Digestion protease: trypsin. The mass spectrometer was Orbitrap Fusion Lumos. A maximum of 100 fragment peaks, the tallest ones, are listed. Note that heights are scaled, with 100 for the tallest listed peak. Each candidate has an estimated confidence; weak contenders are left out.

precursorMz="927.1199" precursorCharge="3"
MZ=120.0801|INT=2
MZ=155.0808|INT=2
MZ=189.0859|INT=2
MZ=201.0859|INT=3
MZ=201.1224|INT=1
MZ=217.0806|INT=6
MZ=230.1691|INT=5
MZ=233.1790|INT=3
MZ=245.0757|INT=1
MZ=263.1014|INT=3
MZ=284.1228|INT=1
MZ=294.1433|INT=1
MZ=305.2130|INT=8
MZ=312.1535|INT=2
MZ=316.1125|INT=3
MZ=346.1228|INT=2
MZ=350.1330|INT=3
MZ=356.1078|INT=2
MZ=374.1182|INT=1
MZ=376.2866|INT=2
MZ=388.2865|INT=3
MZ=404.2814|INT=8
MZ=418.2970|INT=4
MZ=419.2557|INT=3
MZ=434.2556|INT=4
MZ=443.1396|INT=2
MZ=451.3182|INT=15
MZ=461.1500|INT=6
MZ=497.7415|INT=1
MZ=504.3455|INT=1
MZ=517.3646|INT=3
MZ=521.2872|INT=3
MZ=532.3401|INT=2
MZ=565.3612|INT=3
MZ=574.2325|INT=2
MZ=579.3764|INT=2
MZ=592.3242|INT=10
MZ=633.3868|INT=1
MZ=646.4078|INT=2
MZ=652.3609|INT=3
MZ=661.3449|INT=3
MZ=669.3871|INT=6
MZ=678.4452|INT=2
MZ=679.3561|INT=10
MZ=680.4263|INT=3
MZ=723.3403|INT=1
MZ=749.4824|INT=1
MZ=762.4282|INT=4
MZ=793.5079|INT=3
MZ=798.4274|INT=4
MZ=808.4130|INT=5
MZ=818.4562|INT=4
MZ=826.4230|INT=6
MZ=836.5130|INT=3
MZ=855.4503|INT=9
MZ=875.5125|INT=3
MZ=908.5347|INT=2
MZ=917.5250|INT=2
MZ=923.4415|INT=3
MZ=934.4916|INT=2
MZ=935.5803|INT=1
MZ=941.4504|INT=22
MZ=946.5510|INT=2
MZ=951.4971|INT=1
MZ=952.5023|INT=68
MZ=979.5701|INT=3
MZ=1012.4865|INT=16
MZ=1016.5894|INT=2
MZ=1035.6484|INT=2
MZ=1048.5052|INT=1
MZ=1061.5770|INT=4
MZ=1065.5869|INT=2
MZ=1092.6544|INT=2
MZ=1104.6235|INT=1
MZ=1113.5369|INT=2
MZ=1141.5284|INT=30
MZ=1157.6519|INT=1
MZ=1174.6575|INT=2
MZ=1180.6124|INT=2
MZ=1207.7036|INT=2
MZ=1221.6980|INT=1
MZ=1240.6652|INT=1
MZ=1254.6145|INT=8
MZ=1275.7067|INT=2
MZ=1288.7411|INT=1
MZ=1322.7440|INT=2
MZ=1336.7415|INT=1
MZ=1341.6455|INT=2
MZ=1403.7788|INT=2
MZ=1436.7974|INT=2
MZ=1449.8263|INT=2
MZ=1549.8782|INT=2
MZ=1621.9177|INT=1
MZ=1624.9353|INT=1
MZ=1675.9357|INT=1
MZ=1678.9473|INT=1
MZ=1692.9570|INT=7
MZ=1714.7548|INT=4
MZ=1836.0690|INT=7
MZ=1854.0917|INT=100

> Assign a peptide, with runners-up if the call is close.
[TMTpro]-ESASFDAEISEEDIPGEW[Dioxidation]K[TMTpro]
Assignment confidence: fairly high, 90%

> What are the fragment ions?
952.5023 y5 | 1141.5284 b8 | 941.4504 b6 | 1012.4865 b7 | 451.3182 y1 | 679.3561 b4 | 592.3242 b3 | 855.4503 y4 | 1254.6145 b9 | 305.2130 intact tag | 669.3871 y2 | 826.4230 b5 | 217.0806 internal SE | 461.1500 internal SEED | 808.4130 b5-H2O | 434.2556 b1 | 1714.7548 b13 | 798.4274 y3 | 263.1014 internal FD | 652.3609 y2-NH3 | 350.1330 internal SFD | 661.3449 b4-H2O | 201.0859 internal AE | 316.1125 internal DAE | 923.4415 b6-H2O | 521.2872 b2 | 934.4916 y5-H2O | 120.0801 immonium F | 1341.6455 b10 | 155.0808 internal PG | 189.0859 internal SE-CO | 346.1228 internal SEE | 1065.5869 y6 | 1180.6124 y7 | 1113.5369 a8 | 356.1078 internal EED-H2O | 284.1228 internal PGE | 374.1182 internal EED | 245.0757 internal ED | 201.1224 internal IS

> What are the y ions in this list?
y1, y2, y3, y4, y5, y6 and y7.

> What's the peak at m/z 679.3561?
m/z: 679.3561 | Ion: b4 | Description: the first 4 residues (ESAS), charge 1+